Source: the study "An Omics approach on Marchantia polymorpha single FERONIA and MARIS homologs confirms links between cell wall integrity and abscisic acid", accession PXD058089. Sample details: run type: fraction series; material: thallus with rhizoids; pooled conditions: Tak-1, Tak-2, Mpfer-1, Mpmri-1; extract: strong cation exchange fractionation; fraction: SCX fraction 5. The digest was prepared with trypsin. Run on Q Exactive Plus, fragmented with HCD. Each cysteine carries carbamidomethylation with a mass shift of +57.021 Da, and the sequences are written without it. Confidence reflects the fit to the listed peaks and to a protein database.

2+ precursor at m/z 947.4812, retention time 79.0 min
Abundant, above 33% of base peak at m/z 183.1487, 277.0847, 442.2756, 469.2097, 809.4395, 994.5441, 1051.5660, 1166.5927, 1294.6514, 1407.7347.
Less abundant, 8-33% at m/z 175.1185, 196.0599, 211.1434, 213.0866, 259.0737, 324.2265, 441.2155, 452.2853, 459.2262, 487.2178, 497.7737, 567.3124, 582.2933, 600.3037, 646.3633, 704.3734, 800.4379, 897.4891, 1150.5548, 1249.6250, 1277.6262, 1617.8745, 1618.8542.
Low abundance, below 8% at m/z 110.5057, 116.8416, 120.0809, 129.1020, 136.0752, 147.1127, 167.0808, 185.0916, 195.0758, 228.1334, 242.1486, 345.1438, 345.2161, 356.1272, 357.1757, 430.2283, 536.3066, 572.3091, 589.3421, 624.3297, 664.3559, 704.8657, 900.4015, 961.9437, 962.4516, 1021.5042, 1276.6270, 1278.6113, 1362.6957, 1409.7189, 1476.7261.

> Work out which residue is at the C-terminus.
That is arginine (R).

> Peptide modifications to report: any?
Yes, it has oxidation on M2.

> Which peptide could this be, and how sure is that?
1) EM(+15.99)PILQDGPPPGGFPAVR, 99%

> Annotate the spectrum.
120.0809 [imm. F], 175.1185 [y1], 183.1487 [int(PI-CO)], 211.1434 [int(PI)], 213.0866 [b2-CH4SO], 242.1486 [int(LQ)], 259.0737 [b2-H2O], 277.0847 [b2], 324.2265 [int(PIL)], 356.1272 [b3-H2O], 357.1757 [int(LQD)], 442.2756 [y4], 452.2853 [int(PILQ)], 459.2262 [a4], 469.2097 [b4-H2O], 487.2178 [b4], 497.7737 [y10++], 536.3066 [b5-CH4SO], 567.3124 [int(PILQD)], 572.3091 [a5], 582.2933 [b5-H2O], 589.3421 [y5], 600.3037 [b5], 624.3297 [int(PILQDG)], 646.3633 [y6], 704.3734 [y14++], 800.4379 [y8], 809.4395 [y16++], 897.4891 [y9], 994.5441 [y10], 1051.5660 [y11], 1166.5927 [y12], 1277.6262 [y13-NH3], 1294.6514 [y13], 1407.7347 [y14], 1617.8745 [y16]

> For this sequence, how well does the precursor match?
By calculation the m/z is 947.4800, which means an error of +1.3 ppm.

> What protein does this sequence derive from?
NADH dehydrogenase [ubiquinone] 1 alpha subcomplex subunit 13 (AXG93_773s1000, A0A176WBV0), residues 108 to 125 (not unique: other genes encoding it, 1).